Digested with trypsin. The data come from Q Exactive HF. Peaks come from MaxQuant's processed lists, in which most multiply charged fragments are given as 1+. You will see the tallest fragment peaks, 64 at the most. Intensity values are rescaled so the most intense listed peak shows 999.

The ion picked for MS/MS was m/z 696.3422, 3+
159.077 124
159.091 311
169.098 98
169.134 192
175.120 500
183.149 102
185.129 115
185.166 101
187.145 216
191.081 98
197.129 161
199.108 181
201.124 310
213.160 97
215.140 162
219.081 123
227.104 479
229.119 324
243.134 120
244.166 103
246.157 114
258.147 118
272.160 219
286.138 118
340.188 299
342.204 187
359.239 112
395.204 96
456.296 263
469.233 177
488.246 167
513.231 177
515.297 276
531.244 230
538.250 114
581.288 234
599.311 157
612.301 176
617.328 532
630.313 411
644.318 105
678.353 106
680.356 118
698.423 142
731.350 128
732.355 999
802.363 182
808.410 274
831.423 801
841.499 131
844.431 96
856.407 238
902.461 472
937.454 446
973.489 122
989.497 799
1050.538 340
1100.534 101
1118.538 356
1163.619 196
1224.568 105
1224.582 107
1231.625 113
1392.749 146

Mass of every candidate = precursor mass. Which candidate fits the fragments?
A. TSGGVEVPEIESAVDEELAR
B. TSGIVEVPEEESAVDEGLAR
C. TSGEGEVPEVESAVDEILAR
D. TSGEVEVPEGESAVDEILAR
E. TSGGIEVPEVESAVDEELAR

Candidate A, TSGGVEVPEIESAVDEELAR.

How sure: very high
Assigned peaks: 732.355: y6 | 831.423: y7 | 989.497: y9 | 617.328: y5 | 175.120: y1 | 227.104: internal PE | 902.461: y8 | 630.313: b7 | 1118.538: y10 | 229.119: internal VE | 201.124: internal VE-CO | 340.188: internal PEI | 856.407: b9 | 531.244: b6 | 169.134: internal VP-CO | 199.108: internal PE-CO | 469.233: internal PEIE | 513.231: b6-H2O | 612.301: b7-H2O | 215.140: internal EI-CO | 197.129: internal VP | 159.077: internal SA | 243.134: internal EI | 258.147: internal SAV | 185.129: internal LA | 246.157: y2 | 1231.625: y11 | 359.239: y3 | 1100.534: y10-H2O